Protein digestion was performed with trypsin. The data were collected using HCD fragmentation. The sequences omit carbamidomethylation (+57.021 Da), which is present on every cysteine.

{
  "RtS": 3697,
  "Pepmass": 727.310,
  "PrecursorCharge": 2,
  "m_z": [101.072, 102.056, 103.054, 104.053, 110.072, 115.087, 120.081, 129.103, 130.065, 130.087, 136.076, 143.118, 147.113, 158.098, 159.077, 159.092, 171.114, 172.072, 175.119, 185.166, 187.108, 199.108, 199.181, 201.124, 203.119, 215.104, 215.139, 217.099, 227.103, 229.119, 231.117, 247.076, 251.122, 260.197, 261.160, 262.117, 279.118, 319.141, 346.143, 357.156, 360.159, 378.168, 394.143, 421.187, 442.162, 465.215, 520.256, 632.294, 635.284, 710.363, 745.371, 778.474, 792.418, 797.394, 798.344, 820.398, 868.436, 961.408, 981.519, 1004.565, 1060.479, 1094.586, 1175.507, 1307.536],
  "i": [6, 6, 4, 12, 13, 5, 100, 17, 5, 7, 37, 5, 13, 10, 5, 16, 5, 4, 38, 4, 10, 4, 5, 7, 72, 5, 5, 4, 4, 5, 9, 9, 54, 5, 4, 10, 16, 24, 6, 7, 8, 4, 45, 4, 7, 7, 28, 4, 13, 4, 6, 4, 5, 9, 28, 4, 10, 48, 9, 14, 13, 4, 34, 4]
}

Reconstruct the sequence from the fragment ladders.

Precursor m/z 727.310, charge 2+, neutral mass 1452.605 Da.

y ladder, read from the C-terminal end, beginning with water plus a proton (19.018):
y1 175.119: +156.101 = R
y3 421.187: +246.068 = perhaps D + M (order unknown)
y4 520.256: +99.069 = V
y5 635.284: +115.028 = D
y6 798.344: +163.060 = Y
y7 961.408: +163.064 = Y
y8 1060.479: +99.071 = V
y9 1175.507: +115.028 = D
Whole peptide (MH+) minus the last y ion: 278.11 = perhaps D + Y, or F + M (order unknown)

The b series is read from the N-terminus and starts from a proton (1.007):
b2 279.118: +278.111 = perhaps F + M (order unknown)
b3 394.143: +115.025 = D

So far the sequence reads (278.111 Da)DVYYDV(246.068 Da)R, with masses in place of the unread parts.

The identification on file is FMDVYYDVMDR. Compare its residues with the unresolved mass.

FM accounts for the 278.111 gap (calc. 278.109).
MD accounts for the 246.068 gap (calc. 246.067).
The whole peptide comes to 1452.605 Da, against 1452.605 measured.

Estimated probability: 99%
Ions assigned:
imm. M 104.053
imm. F 120.081
imm. Y 136.076
y1 175.119
internal DV-CO 187.108
internal DV 215.104
internal VM 231.117
internal MD 247.076
a2 251.122
b2 279.118
internal MDV 346.143
internal DVY 378.168
b3 394.143
y3 421.187
internal YYD 442.162
y4 520.256
y5 635.284
y6 798.344
y7 961.408
y8 1060.479
y9 1175.507